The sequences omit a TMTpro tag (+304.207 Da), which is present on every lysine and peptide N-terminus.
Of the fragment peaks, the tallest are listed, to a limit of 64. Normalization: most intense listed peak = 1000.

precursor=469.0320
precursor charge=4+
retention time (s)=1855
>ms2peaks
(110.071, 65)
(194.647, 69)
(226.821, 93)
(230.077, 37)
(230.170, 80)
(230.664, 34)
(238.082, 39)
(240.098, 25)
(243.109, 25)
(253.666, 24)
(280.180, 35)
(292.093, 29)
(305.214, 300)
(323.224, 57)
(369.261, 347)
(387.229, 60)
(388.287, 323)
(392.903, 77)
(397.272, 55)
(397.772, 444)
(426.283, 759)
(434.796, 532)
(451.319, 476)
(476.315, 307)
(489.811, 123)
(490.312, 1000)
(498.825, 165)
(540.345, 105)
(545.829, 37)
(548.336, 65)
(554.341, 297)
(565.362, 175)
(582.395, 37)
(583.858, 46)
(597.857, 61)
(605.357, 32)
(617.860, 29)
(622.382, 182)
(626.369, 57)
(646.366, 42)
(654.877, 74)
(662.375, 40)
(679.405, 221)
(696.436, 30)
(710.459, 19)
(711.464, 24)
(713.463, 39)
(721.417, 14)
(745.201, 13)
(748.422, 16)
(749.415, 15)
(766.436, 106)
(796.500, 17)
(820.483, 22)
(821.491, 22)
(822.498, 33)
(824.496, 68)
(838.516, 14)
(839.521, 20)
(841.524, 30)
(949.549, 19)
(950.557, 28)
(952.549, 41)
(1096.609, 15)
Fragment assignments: y1+ (451.32); y2+ (565.36); y3+ (622.38); y4+ (679.41); y5+ (766.44); b1++ (369.26); b2++ (397.77); b3++ (426.28); b4++ (490.31); b5++ (554.34); b6++ (597.86); b7++ (626.37); b8++ (654.88); y2-NH3+ (548.34); y3-NH3+ (605.36); y4-NH3+ (662.38); y5-H2O+ (748.42); y5-NH3+ (749.42); b5-NH3++ (545.83); b7-NH3++ (617.86); b8-NH3++ (646.37); internal-GGQ (243.11); cleaved tag (305.21)
Best match: KGGQQSGGNK
Confidence: 99%
Mods: only the fixed ones; Theoretical neutral mass: 1872.0999 Da; Precursor error: -0.5 ppm; Backbone bonds with an ion: 9 of 9; Residues the ladder does not order: none

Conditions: Enzyme used for proteolysis: trypsin. Instrument = Orbitrap Fusion Lumos.